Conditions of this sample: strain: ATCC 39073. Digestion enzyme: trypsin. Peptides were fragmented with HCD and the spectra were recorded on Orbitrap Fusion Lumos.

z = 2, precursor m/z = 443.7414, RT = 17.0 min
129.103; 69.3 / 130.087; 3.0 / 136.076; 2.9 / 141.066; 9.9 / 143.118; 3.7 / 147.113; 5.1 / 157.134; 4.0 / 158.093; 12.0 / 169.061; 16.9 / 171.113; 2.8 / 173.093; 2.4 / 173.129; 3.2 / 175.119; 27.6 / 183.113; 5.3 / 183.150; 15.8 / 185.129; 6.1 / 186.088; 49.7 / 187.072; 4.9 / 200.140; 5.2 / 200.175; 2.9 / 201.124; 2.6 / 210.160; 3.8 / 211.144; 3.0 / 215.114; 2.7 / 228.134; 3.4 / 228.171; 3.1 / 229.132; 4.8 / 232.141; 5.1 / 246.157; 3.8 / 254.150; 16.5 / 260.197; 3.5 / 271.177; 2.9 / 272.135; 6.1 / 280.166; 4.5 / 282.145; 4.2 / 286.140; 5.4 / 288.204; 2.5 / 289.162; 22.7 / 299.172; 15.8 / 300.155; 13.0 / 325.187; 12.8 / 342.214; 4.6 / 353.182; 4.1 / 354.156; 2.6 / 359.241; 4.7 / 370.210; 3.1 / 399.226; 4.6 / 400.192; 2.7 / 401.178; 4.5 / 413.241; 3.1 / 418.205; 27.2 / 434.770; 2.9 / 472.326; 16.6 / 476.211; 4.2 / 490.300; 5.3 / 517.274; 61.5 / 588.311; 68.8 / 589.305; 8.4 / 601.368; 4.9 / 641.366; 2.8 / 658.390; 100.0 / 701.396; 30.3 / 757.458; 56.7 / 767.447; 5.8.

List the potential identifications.
ANLAVEGGR
Confidence: almost certain
Could also be: none

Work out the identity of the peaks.
internal AV-CO 143.118
internal LA-CO 157.134
a(2) 158.093
b(2)-NH3 169.061
internal AV 171.113
y(1) 175.119
internal LA 185.129
b(2) 186.088
internal EG 187.072
internal NL-CO 200.140
y(2)-NH3 215.114
internal NL 228.134
y(2) 232.141
a(3) 271.177
y(3)-NH3 272.135
b(3)-NH3 282.145
internal VEG 286.140
y(3) 289.162
b(3) 299.172
internal AVE 300.155
a(4) 342.214
b(4)-NH3 353.182
b(4) 370.210
y(4)-H2O 400.192
y(4)-NH3 401.178
internal LAVE 413.241
y(4) 418.205
y(5) 517.274
y(6) 588.311
y(7) 701.396
Likely also present: KVGELIAR [z=2] - b(2) 228.171, y(2) 246.157, y(3) 359.241, y(4) 472.326, y(5) 601.368, y(6) 658.390, y(7) 757.458